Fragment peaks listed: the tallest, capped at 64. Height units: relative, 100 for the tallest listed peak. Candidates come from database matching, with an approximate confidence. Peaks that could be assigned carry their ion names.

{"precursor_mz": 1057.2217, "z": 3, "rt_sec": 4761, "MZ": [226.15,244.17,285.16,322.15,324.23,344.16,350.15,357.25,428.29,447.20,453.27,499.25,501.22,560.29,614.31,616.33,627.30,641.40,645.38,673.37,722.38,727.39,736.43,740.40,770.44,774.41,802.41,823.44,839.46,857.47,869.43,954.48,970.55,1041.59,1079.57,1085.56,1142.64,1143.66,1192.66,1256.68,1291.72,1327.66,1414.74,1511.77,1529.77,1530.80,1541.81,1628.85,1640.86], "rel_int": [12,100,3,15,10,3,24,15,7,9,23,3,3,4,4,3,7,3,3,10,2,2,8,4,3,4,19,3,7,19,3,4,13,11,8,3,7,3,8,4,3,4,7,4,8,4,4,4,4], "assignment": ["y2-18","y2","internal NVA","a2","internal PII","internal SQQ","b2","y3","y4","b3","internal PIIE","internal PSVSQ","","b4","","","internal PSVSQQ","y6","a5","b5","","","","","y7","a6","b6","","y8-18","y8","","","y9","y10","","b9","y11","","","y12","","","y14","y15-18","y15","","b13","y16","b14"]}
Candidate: YWPIIEPSVSQQIVDGTNTALSENVAIPK
Conf.: very high, 99%
Other contenders: none in contention
PTMs: none | Calculated monoisotopic mass: 3168.6343 Da | Explained intensity: 85% | From protein: Tricalbin-2 (TCB2, P48231) | Location: 178-206 | Taxon: Saccharomyces cerevisiae | Observed mass: 3168.643 Da | Residues the ladder does not order: Y1-W2, P7-V9, S10-I13, G16-T17, N24-V25, P28-K29

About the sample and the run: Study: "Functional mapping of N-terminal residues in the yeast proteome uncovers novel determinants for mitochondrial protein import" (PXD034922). Source organism: Saccharomyces cerevisiae. The protease used was trypsin. Spectra from Q Exactive, fragmentation method HCD.